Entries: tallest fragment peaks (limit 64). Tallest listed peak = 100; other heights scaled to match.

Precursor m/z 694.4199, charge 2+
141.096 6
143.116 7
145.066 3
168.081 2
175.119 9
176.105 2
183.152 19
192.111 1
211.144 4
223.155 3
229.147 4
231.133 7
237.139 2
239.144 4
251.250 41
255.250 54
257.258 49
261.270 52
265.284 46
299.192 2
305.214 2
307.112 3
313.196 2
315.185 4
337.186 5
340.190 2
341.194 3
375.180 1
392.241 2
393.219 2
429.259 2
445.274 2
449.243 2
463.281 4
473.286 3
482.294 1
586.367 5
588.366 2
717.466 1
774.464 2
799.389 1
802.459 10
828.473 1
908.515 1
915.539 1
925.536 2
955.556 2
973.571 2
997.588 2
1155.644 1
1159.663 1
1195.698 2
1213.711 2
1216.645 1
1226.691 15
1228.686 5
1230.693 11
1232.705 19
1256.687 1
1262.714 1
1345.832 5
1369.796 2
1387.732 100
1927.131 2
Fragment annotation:
  175.12 y1
  305.21 tag ion
  392.24 b1
  445.27 b2-H2O
  463.28 b2
  473.29 y4
  586.37 y5
  774.46 a5
  802.46 b5
  908.52 y8-NH3
  915.54 b6
  925.54 y8
  1195.70 b9-H2O
  1213.71 b9
First choice: (+304.21)-SAPLEIGLQR
How sure: 90%
Modifications: a TMTpro tag on the N-terminus | Formula: C55[13C]7H107N15[15N]2O18 | Backbone bonds with an ion: 5 of 9 | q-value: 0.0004 | Neutral mass: 1386.825 Da | Residues the ladder does not order: P3-E5, G7-Q9

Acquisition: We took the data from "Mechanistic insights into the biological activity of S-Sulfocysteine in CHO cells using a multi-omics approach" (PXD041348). This one is from Cricetulus griseus. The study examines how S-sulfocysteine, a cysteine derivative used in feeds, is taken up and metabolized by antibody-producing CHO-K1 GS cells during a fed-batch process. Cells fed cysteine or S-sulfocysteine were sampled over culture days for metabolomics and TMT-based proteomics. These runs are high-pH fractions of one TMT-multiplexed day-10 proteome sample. Protease: trypsin. For these measurements the instrument was timsTOF Pro.